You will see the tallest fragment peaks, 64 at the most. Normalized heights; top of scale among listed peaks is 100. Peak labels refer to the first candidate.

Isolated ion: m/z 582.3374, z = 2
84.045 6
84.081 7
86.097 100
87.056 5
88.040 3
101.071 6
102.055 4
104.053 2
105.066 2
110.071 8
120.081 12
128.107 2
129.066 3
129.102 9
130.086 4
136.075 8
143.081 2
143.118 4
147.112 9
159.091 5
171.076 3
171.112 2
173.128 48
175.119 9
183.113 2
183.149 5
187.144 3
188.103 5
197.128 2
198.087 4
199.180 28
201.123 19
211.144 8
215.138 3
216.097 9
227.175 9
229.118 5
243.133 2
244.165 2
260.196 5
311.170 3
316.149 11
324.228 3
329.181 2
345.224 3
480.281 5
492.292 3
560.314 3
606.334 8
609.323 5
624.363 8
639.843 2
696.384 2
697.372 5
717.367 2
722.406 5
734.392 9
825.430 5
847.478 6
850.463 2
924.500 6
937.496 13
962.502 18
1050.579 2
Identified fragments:
* 147.112 = y(1)+ +K
* 260.196 = y(2)+ +L
* 480.281 = y(4)+ +GY
* 609.323 = y(5)+ +E
* 722.406 = y(6)+ +I
* 850.463 = y(7)+ +Q
* 937.496 = y(8)+ +S
* 1050.579 = y(9)+ +L
* 227.175 = b(2)+ +LL
* 129.102 = y(1)-H2O+
* 130.086 = y(1)-NH3+
* 199.180 = a(2)+
* 311.170 = int LSQ-H2O
* 329.181 = int LSQ
* 84.045 = E-H2O immonium
* 84.081 = K-NH3 immonium
* 86.097 = L/I immonium
* 101.071 = Q immonium
* 102.055 = E immonium
* 136.075 = Y immonium
Putative peptide: LLSQIEGYLK (0.99)
PTMs: none | Monoisotopic mass: 1162.6598 Da | Error: +0.4 ppm | Backbone bonds with an ion: 8 of 9 | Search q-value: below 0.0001 | Protein: Nuclear cap binding protein subunit 1 (NCBP1, A0A671UH97) | Position in protein: 195-204

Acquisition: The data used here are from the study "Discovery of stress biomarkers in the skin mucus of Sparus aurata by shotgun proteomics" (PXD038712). Biological source: Sparus aurata. Recorded for this sample: material: skin mucus; treatment: hypoxia. Digestion enzyme: trypsin. Source instrument: Q Exactive.